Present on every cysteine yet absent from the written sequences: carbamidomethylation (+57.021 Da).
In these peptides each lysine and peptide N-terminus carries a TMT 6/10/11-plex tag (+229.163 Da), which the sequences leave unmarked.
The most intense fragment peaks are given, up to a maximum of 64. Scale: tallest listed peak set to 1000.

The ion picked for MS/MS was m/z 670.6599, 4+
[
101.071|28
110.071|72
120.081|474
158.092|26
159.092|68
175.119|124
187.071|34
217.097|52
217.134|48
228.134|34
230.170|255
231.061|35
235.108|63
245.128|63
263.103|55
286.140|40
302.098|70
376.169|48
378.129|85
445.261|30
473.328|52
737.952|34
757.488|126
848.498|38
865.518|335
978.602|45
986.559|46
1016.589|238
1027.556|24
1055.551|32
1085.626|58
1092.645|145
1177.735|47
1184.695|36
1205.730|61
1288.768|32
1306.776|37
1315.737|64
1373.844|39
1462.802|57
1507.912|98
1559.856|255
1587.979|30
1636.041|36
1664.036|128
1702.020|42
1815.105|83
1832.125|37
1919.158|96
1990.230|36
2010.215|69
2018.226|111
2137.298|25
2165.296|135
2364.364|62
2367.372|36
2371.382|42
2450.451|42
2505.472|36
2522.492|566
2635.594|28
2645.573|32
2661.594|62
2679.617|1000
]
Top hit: YKDINITKPASVFVQLR
Est. probability: 99%
Monoisotopic mass: 2678.6092 Da; Explained intensity: 59%; Bonds covered: 11 of 16; From protein: Nuclear factor NF-kappa-B p105 subunit (NFKB1, P19838); Residues: 318-334; Species: Homo sapiens; Stretches of unproven order: Y1-D3, P9-A10, V14-L16
Marked peaks: y1 +R at 175.119 | y7 at 848.498 | y9 +PA at 1016.589 | y10 +K at 1373.844 | y11^2 +T at 737.952 | y12 +I at 1587.979 | y13 +N at 1702.020 | y14 +I at 1815.105 | b3 +YKD at 865.518 | b4 +I at 978.602 | b5 +N at 1092.645 | b6 +I at 1205.730 | b7 +T at 1306.776 | b8 +K at 1664.036 | b10 +PA at 1832.125 | b11 +S at 1919.158 | b12 +V at 2018.226 | b13 +F at 2165.296 | y1-NH3 at 158.092 | b7-H2O at 1288.768 | a6 at 1177.735 | a8 at 1636.041 | a12 at 1990.230 | a13 at 2137.298 | precursor at 2679.617 | imm(Q) at 101.071 | imm(F) at 120.081 | cleaved tag at 230.170

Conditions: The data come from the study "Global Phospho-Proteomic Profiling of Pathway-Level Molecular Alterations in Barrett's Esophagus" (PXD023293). The material is from Homo sapiens. Conditions of this sample: material: esophageal biopsy; multiplexed: Barrett's esophagus, paired adjacent normal and non-Barrett's control biopsies. Digestion protease: trypsin. Data were collected on Q Exactive HF-X. The peak lists were processed by MaxQuant, which moves fragments of known charge to their 1+ m/z.